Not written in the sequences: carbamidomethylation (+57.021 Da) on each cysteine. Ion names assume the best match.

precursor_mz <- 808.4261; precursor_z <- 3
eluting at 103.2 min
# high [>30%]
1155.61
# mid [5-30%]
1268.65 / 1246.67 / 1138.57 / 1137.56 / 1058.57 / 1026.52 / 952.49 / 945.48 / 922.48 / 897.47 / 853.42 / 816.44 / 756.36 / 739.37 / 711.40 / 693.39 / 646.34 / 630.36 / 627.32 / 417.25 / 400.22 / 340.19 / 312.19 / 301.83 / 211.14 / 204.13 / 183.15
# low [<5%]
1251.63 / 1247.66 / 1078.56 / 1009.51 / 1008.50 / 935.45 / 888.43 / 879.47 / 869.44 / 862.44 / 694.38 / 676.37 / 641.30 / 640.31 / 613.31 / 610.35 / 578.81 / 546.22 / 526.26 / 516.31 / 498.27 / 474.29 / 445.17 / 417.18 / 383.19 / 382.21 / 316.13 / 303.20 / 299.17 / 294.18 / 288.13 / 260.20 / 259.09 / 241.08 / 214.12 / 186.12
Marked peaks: 183.15 internal-PL-CO | 186.12 y(2)-H2O+ | 204.13 y(2)+ | 211.14 internal-PL | 214.12 internal-NV | 241.08 internal-EE-H2O | 259.09 internal-EE | 288.13 internal-TW | 294.18 internal-LTP-H2O | 299.17 b(3)+ | 303.20 y(3)+ | 312.19 internal-LTP | 316.13 internal-WE | 340.19 internal-EIP | 382.21 b(4)-H2O+ | 383.19 b(4)-NH3+ | 400.22 b(4)+ | 417.18 internal-TWE | 417.25 y(4)+ | 445.17 internal-WEE | 498.27 internal-PLTW | 516.31 y(5)+ | 526.26 internal-PLEW | 546.22 internal-TWEE | 610.35 b(6)+ | 627.32 internal-PLTWE | 630.36 y(6)+ | 640.31 internal-PLEWN | 693.39 b(7)-H2O+ | 694.38 b(7)-NH3+ | 711.40 b(7)+ | 739.37 internal-PLEWNV | 756.36 internal-PLTWEE | 816.44 y(7)+ | 879.47 b(8)-H2O+ | 897.47 b(8)+ | 945.48 y(8)+ | 1008.50 b(9)-H2O+ | 1009.51 b(9)-NH3+ | 1026.52 b(9)+ | 1058.57 y(9)+ | 1137.56 b(10)-H2O+ | 1138.57 y(10)-NH3+ | 1155.61 y(10)+ | 1251.63 b(11)-NH3+ | 1268.65 b(11)+
Suggested sequence: QGLTPLTWEEIPLEWNVNVGK
Est. probability: 99%
Other possibilities: none found
Modified residues: none
Chemical formula: C112H171N27O33
Calculated monoisotopic mass: 2422.2533 Da
Error: +1.3 ppm
Backbone bonds with an ion: 15 of 20
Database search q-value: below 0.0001
Observed mass: 2422.256 Da

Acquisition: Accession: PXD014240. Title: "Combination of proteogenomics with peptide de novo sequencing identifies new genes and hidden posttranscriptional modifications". The biological material was derived from Sordaria macrospora. Experimental condition: strain: R19027 (wild type); genotype: wild type; genome: PRJNA391581; material: mycelium; time: 7 days; medium: BMM liquid medium; method: trypsin digestion, pH 8. Proteins were digested with trypsin.